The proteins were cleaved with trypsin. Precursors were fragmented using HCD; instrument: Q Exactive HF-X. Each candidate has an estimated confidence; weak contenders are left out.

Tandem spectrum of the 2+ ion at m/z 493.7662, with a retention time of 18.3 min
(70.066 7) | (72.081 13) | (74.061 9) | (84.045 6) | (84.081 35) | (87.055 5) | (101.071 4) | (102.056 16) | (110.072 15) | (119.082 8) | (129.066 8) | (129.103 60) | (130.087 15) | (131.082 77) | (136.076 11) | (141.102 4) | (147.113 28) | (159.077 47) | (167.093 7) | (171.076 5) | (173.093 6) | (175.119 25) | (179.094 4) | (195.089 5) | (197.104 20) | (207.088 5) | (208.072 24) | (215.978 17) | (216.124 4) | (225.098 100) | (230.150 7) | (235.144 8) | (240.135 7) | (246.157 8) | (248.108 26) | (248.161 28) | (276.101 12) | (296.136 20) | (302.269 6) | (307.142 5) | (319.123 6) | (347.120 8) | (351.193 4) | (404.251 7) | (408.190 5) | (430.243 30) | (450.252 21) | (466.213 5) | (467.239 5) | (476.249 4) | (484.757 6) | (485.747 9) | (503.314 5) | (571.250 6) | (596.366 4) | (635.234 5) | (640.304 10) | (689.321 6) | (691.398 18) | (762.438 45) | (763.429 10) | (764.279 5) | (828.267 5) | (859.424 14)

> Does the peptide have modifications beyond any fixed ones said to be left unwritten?
No modifications to list.

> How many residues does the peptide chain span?
10 amino acid residues.

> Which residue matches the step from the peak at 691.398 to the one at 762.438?
Gap 71.040: alanine (A), residue mass 71.037.

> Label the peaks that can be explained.
147.113 y1 +K | 248.161 y2 +T | 404.251 y4 +GV | 691.398 y7 +STV | 762.438 y8 +A | 450.252 y9^2+ +H | 225.098 b2 +SH | 296.136 b3 +A | 640.304 b7 | 129.103 y1-H2O | 130.087 y1-NH3 | 230.150 y2-H2O | 207.088 b2-H2O | 197.104 a2 | 72.081 imm(V) | 74.061 imm(T) | 84.081 imm(K-NH3) | 110.072 imm(H)

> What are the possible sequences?
SHASTVGVTK
Probability: 99%
Alternatives: none in contention

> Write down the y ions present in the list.
y1, y2, y4, y7, y8 and y9.